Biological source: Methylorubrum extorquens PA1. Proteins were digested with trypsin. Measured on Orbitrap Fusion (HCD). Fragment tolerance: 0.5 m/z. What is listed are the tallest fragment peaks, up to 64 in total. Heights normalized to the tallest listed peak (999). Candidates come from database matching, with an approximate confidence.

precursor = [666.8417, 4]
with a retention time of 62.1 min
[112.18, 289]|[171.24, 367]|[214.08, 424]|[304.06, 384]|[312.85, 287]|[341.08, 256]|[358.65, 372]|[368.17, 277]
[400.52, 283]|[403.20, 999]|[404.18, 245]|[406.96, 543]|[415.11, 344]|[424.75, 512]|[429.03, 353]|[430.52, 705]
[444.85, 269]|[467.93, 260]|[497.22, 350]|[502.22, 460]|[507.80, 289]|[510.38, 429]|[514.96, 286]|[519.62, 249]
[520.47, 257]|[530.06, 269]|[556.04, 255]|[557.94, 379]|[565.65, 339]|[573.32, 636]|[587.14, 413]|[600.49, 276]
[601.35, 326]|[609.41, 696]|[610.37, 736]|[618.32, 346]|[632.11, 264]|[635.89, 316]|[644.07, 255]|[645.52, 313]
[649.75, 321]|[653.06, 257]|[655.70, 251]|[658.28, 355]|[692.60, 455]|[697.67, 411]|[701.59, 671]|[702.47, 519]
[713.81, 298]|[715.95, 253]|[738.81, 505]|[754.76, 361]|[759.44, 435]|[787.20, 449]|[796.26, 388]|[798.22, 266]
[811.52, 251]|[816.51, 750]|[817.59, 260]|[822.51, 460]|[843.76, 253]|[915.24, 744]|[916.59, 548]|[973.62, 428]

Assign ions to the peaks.
m/z 304.06: y2 +ER
m/z 403.20: y3 +V
m/z 502.22: y4 +V
m/z 573.32: y5 +A
m/z 816.51: y7 +DQ
m/z 915.24: y8 +V
m/z 822.51: b8
m/z 519.62: b10++ +TN
m/z 618.32: b12++ +PT
m/z 214.08: a2
m/z 701.59: y6 or b14-H2O++
m/z 404.18: y3 13C
m/z 817.59: y7 13C

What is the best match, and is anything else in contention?
QIAMHVAATNPTALDASGVDQAVVER
P(correct): 0.99